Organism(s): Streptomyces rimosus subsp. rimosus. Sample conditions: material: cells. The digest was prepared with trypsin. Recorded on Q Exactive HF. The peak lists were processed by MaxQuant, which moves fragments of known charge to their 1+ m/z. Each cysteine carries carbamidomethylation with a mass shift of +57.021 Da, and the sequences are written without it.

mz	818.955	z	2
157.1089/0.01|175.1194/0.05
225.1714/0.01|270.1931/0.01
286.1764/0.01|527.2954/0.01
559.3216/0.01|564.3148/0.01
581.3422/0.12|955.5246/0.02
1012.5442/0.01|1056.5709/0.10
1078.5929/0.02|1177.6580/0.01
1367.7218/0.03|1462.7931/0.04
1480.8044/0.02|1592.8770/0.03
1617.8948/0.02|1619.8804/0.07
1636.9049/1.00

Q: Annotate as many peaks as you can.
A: 175.12 y1 +R | 559.32 y5 | 955.52 y9 | 1056.57 y10 +T | 1367.72 y13 +PVD | 1480.80 y14 +L | 270.19 b2 +RL | 581.34 b5 +PVD | 1078.59 b10 | 1177.66 b11 +V | 1462.79 b14 +IGD | 157.11 y1-H2O | 564.31 b5-NH3 | 1636.90 prec

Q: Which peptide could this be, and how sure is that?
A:
#1 RLPVDTPGIEVIGDR	very high, 99%

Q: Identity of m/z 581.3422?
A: The identity of the m/z 581.3422 peak is b5: the first 5 residues (RLPVD), charge 1+.

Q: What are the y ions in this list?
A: y1, y5, y9, y10, y13 and y14.

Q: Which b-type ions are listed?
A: b2, b5, b10, b11 and b14.